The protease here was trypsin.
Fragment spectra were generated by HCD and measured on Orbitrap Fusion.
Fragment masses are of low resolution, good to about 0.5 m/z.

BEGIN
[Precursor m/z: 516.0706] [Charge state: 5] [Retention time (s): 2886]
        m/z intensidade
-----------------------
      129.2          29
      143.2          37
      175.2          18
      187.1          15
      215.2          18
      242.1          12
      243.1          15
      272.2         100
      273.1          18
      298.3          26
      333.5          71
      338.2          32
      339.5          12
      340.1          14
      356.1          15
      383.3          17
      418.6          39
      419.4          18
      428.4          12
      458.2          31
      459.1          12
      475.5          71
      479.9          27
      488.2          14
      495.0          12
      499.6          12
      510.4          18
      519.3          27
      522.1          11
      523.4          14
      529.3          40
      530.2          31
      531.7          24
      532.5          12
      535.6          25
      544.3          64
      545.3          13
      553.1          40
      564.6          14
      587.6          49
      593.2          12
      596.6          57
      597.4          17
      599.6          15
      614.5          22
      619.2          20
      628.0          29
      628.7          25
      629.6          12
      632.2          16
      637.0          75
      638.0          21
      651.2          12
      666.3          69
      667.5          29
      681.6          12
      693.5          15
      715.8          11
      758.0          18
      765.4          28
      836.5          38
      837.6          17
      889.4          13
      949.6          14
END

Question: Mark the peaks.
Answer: 175.2: y1 +R, 272.2: y2 +P, 458.2: y4 +GE, 529.3: y5 +A, 666.3: y6 +H, 765.4: y7 +V, 836.5: y8 +A, 949.6: y9 +L, 475.5: y9++, 596.6: y11++ +EL, 681.6: y13++ +GI, 479.9: b9++, 544.3: b10++ +E, 637.0: b12++ +QG, 693.5: b13++ +I, 758.0: b14++ +E, 519.3: b5-H2O, 383.3: y7++ or y3-H2O, 459.1: y4 M+1, 667.5: y6 M+1, 837.6: y8 M+1

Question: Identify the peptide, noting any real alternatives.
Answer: LKGHTNSYGEQGIELLAVHAGEPR
Assignment confidence: firm, 99%

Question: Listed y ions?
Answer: y1, y2, y4, y5, y6, y7, y8, y9, y11 and y13.

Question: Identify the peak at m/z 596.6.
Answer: mz=596.6; ion=y11++; description=the last 11 residues (ELLAVHAGEPR), charge 2+